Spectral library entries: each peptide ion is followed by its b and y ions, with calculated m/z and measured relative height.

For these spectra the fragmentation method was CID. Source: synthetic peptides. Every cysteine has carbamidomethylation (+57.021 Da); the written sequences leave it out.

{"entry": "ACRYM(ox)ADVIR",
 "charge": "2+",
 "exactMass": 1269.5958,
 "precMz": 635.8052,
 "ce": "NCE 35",
 "ms2": [[232.08, 2, "b2"], [288.20, 3, "y2"], [360.69, 2, "y6^2+"], [387.27, 100, "y3"], [388.18, 23, "b3"], [442.22, 2, "y7^2+"], [492.21, 5, "b8^2+"], [502.30, 4, "y4"], [520.27, 5, "y8^2+"], [548.75, 2, "b9^2+"], [551.24, 4, "b4"], [573.34, 9, "y5"], [600.29, 4, "y9^2+"], [698.27, 2, "b5"], [720.37, 4, "y6"], [769.31, 2, "b6"], [883.43, 13, "y7"], [884.34, 81, "b7"], [983.41, 10, "b8"], [1096.49, 19, "b9"]]}

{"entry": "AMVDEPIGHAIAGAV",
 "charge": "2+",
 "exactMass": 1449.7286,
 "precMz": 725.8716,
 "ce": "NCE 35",
 "ms2": [[246.14, 3, "y3"], [317.18, 8, "y4"], [417.18, 2, "b4"], [430.27, 1, "y5"], [501.30, 2, "y6"], [511.24, 1, "b10^2+"], [546.22, 7, "b5"], [567.78, 3, "b11^2+"], [575.30, 2, "y12^2+"], [603.30, 7, "b12^2+"], [624.83, 8, "y13^2+"], [631.81, 30, "b13^2+"], [638.36, 4, "y7"], [667.33, 100, "b14^2+"], [690.35, 2, "y14^2+"], [695.38, 8, "y8"], [756.36, 3, "b7"], [905.52, 22, "y10"], [950.44, 2, "b9"], [1021.48, 3, "b10"], [1034.56, 4, "y11"], [1134.56, 38, "b11"], [1149.59, 6, "y12"], [1205.60, 22, "b12"], [1248.66, 2, "y13"], [1262.62, 6, "b13"], [1333.66, 1, "b14"]]}

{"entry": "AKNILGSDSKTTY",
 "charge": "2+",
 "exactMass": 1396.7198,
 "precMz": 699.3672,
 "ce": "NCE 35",
 "ms2": [[200.14, 4, "b2"], [283.13, 10, "y2"], [314.18, 7, "b3"], [384.18, 13, "y3"], [400.22, 4, "b8^2+"], [427.27, 24, "b4"], [486.24, 1, "y9^2+"], [507.78, 2, "b10^2+"], [512.27, 17, "y4"], [540.35, 53, "b5"], [558.31, 24, "b11^2+"], [597.37, 12, "b6"], [599.30, 61, "y5"], [608.83, 68, "b12^2+"], [663.85, 14, "y12^2+"], [684.40, 13, "b7"], [714.33, 10, "y6"], [799.43, 35, "b8"], [801.36, 20, "y7"], [858.38, 100, "y8"], [886.46, 5, "b9"], [971.47, 69, "y9"], [1014.56, 39, "b10"], [1084.55, 12, "y10"], [1115.61, 13, "b11"], [1198.59, 28, "y11"], [1216.65, 4, "b12"]]}

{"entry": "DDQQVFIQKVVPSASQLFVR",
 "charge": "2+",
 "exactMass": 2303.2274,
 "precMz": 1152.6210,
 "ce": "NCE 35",
 "ms2": [[359.12, 1, "b3"], [421.26, 1, "y3"], [487.18, 5, "b4"], [534.34, 2, "y4"], [586.25, 9, "b5"], [601.85, 1, "y11^2+"], [699.37, 2, "b12^2+"], [733.32, 11, "b6"], [749.43, 3, "y6"], [820.47, 2, "y7"], [821.93, 2, "b15^2+"], [846.40, 10, "b7"], [860.00, 2, "y15^2+"], [907.50, 2, "y8"], [909.54, 4, "y16^2+"], [973.56, 2, "y17^2+"], [974.46, 7, "b8"], [1004.55, 100, "y9"], [1102.55, 3, "b9"], [1103.62, 52, "y10"], [1201.62, 19, "b10"], [1202.69, 51, "y11"], [1300.69, 23, "b11"], [1330.78, 18, "y12"], [1458.84, 15, "y13"], [1555.81, 1, "b14"], [1571.93, 5, "y14"], [1719.00, 5, "y15"]]}

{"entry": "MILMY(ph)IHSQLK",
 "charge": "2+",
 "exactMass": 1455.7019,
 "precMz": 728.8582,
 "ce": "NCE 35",
 "ms2": [[245.13, 12, "b2"], [260.20, 2, "y2"], [358.22, 12, "b3"], [388.26, 2, "y3"], [475.29, 20, "y4"], [484.73, 5, "y7^2+"], [489.26, 2, "b4"], [550.25, 12, "y8^2+"], [599.26, 1, "b9^2+"], [606.80, 100, "y9^2+"], [612.35, 16, "y5"], [663.34, 7, "y10^2+"], [845.37, 6, "b6"], [968.46, 45, "y7"], [982.43, 16, "b7"], [1069.46, 4, "b8"], [1099.50, 41, "y8"], [1197.52, 4, "b9"], [1212.58, 32, "y9"], [1310.60, 6, "b10"]]}

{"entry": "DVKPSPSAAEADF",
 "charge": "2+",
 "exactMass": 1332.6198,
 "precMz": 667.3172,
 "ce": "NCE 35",
 "ms2": [[215.10, 5, "b2"], [281.11, 19, "y2"], [343.20, 13, "b3"], [352.15, 9, "y3"], [391.71, 1, "b8^2+"], [427.22, 5, "b9^2+"], [440.25, 4, "b4"], [481.19, 10, "y4"], [491.75, 19, "b10^2+"], [527.28, 27, "b5"], [552.23, 22, "y5"], [560.27, 47, "y11^2+"], [584.78, 76, "b12^2+"], [609.80, 8, "y12^2+"], [623.27, 15, "y6"], [624.34, 7, "b6"], [710.30, 2, "y7"], [711.37, 11, "b7"], [782.40, 27, "b8"], [807.35, 19, "y8"], [853.44, 33, "b9"], [894.38, 4, "y9"], [982.48, 37, "b10"], [991.44, 100, "y10"], [1053.52, 38, "b11"], [1119.53, 25, "y11"], [1168.55, 14, "b12"]]}

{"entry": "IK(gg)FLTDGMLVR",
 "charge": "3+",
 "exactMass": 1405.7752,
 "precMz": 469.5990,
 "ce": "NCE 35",
 "ms2": [[175.12, 8, "y1"], [194.14, 4, "y3^2+"], [259.66, 4, "y4^2+"], [274.19, 40, "y2"], [288.17, 10, "y5^2+"], [308.69, 3, "b4^2+"], [345.68, 23, "y6^2+"], [356.23, 19, "b2"], [359.22, 17, "b5^2+"], [387.27, 100, "y3"], [396.21, 22, "y7^2+"], [416.73, 17, "b6^2+"], [445.24, 21, "b7^2+"], [503.30, 6, "b3"], [510.76, 32, "b8^2+"], [518.31, 12, "y4"], [526.28, 8, "y9^2+"], [567.30, 23, "b9^2+"], [575.33, 20, "y5"], [616.38, 11, "b4"], [647.35, 17, "y10^2+"], [690.36, 12, "y6"], [717.43, 11, "b5"], [791.41, 2, "y7"], [832.46, 6, "b6"], [889.48, 5, "b7"], [1020.52, 2, "b8"]]}

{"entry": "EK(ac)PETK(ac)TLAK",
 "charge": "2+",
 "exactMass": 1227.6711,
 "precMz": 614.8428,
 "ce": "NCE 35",
 "ms2": [[218.15, 3, "y2"], [300.16, 13, "b2"], [331.23, 6, "y3"], [397.21, 1, "b3"], [432.28, 10, "y4"], [465.27, 76, "y8^2+"], [526.25, 1, "b4"], [541.79, 1, "b9^2+"], [550.32, 2, "y9^2+"], [602.39, 8, "y5"], [703.43, 6, "y6"], [832.48, 2, "y7"], [929.53, 100, "y8"], [1082.57, 2, "b9"]]}

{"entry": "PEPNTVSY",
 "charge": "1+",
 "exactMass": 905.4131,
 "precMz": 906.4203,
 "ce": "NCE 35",
 "ms2": [[324.16, 3, "b3"], [368.18, 4, "y3"], [438.20, 8, "b4"], [539.25, 6, "b5"], [638.31, 43, "b6"], [680.33, 100, "y6"], [725.35, 20, "b7"]]}

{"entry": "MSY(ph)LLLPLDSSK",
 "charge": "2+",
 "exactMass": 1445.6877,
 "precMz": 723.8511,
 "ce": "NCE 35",
 "ms2": [[321.18, 2, "y3"], [436.20, 4, "y4"], [462.11, 5, "b3"], [549.29, 1, "y5"], [575.19, 10, "b4"], [646.34, 100, "y6"], [658.33, 3, "y11^2+"], [688.28, 19, "b5"], [759.42, 40, "y7"], [801.36, 28, "b6"], [872.51, 14, "y8"], [985.59, 6, "y9"], [1011.50, 4, "b8"], [1126.53, 1, "b9"], [1228.62, 4, "y10"], [1315.65, 2, "y11"]]}

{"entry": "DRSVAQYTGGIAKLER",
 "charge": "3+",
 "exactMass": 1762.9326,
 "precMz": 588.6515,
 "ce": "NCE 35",
 "ms2": [[175.12, 7, "y1"], [229.62, 2, "b4^2+"], [265.14, 4, "b5^2+"], [272.14, 4, "b2"], [273.17, 4, "y4^2+"], [304.16, 9, "y2"], [308.69, 13, "y5^2+"], [329.17, 7, "b6^2+"], [359.17, 4, "b3"], [365.23, 7, "y6^2+"], [393.75, 22, "y7^2+"], [410.70, 7, "b7^2+"], [417.25, 37, "y3"], [422.26, 30, "y8^2+"], [458.24, 15, "b4"], [461.22, 17, "b8^2+"], [472.78, 52, "y9^2+"], [489.74, 11, "b9^2+"], [518.25, 13, "b10^2+"], [529.27, 33, "b5"], [545.34, 67, "y4"], [554.31, 28, "y10^2+"], [574.79, 9, "b11^2+"], [610.31, 11, "b12^2+"], [616.38, 100, "y5"], [618.34, 11, "y11^2+"], [653.86, 13, "y12^2+"], [657.33, 80, "b6"], [674.35, 9, "b13^2+"], [703.39, 15, "y13^2+"], [729.46, 17, "y6"], [730.90, 15, "b14^2+"], [746.91, 33, "y14^2+"], [786.48, 35, "y7"], [795.42, 35, "b15^2+"], [820.39, 41, "b7"], [843.50, 93, "y8"], [921.44, 13, "b8"], [944.55, 35, "y9"], [978.46, 9, "b9"], [1035.49, 28, "b10"], [1107.62, 9, "y10"], [1148.57, 9, "b11"], [1219.61, 7, "b12"]]}

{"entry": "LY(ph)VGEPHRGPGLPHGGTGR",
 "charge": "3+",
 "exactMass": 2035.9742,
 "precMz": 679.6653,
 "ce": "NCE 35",
 "ms2": [[292.65, 3, "y6^2+"], [333.19, 1, "y3"], [341.17, 7, "y7^2+"], [357.12, 20, "b2"], [390.21, 2, "y4"], [397.72, 1, "y8^2+"], [426.23, 2, "y9^2+"], [438.69, 2, "b7^2+"], [447.23, 9, "y5"], [456.19, 10, "b3"], [474.75, 5, "y10^2+"], [503.26, 5, "y11^2+"], [513.21, 3, "b4"], [516.74, 4, "b8^2+"], [545.25, 2, "b9^2+"], [581.32, 18, "y12^2+"], [584.29, 7, "y6"], [593.77, 4, "b10^2+"], [622.28, 10, "b11^2+"], [642.25, 20, "b5"], [649.84, 10, "y13^2+"], [698.37, 100, "y14^2+"], [727.35, 2, "b13^2+"], [762.89, 5, "y15^2+"], [791.40, 47, "y16^2+"], [794.43, 2, "y8"], [795.88, 4, "b14^2+"], [824.39, 2, "b15^2+"], [840.94, 51, "y17^2+"], [851.45, 2, "y9"], [852.90, 2, "b16^2+"], [876.37, 5, "b7"], [903.43, 7, "b17^2+"], [931.94, 3, "b18^2+"], [948.50, 3, "y10"], [962.45, 6, "y18^2+"], [1005.52, 2, "y11"], [1032.47, 5, "b8"], [1089.49, 2, "b9"], [1356.65, 6, "b12"]]}

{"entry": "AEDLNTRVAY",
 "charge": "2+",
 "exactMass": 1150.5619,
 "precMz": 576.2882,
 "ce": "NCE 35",
 "ms2": [[182.08, 27, "y1"], [201.09, 14, "b2"], [253.12, 32, "y2"], [316.11, 23, "b3"], [352.19, 7, "y3"], [400.70, 13, "b7^2+"], [429.20, 15, "b4"], [450.23, 17, "b8^2+"], [476.25, 25, "y8^2+"], [485.75, 100, "b9^2+"], [508.29, 16, "y4"], [540.77, 2, "y9^2+"], [543.24, 9, "b5"], [609.34, 21, "y5"], [644.29, 6, "b6"], [723.38, 40, "y6"], [800.39, 26, "b7"], [836.46, 9, "y7"], [899.46, 63, "b8"], [951.49, 32, "y8"], [970.50, 73, "b9"]]}

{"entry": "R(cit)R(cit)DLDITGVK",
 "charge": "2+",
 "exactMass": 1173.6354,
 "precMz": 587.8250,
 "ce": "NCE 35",
 "ms2": [[246.18, 2, "y2"], [303.20, 15, "y3"], [315.18, 4, "b2"], [404.25, 25, "y4"], [430.20, 3, "b3"], [509.28, 50, "y9^2+"], [517.33, 25, "y5"], [543.29, 4, "b4"], [632.36, 35, "y6"], [658.32, 7, "b5"], [745.45, 22, "y7"], [860.47, 100, "y8"], [929.47, 2, "b8"], [1017.56, 9, "y9"], [1028.54, 4, "b9"]]}